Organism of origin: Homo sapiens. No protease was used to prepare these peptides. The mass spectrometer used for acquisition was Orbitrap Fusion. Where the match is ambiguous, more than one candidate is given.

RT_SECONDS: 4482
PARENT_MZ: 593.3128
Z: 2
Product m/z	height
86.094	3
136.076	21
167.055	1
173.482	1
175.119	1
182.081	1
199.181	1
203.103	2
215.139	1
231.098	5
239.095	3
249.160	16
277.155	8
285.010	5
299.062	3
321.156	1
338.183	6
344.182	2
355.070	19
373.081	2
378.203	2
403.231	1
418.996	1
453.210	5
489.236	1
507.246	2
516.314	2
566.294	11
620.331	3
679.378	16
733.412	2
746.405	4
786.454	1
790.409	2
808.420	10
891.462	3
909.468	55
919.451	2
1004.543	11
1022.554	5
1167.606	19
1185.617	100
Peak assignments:
136.076	Y immonium
182.081	y1+
203.103	internal TE-CO
215.139	internal LT
231.098	internal TE
249.160	a2+
277.155	b2+
321.156	y2-NH3+
338.183	y2+
344.182	internal LTE
378.203	b3+
453.210	y3+
489.236	b4-H2O+
507.246	b4+
566.294	y4+
620.331	b5+
679.378	y5+
733.412	b6+
790.409	y6-H2O+
808.420	y6+
891.462	y7-H2O+
909.468	y7+
1004.543	b8+
1022.554	y8+
1185.617	parent+
Hits:
1. YLTELIDRY - 0.99
Intensity explained: 80%
Source protein: Serine/threonine-protein kinase 24 (STK24, Q9Y6E0)
Residues: 295-303
Protein's organism: Homo sapiens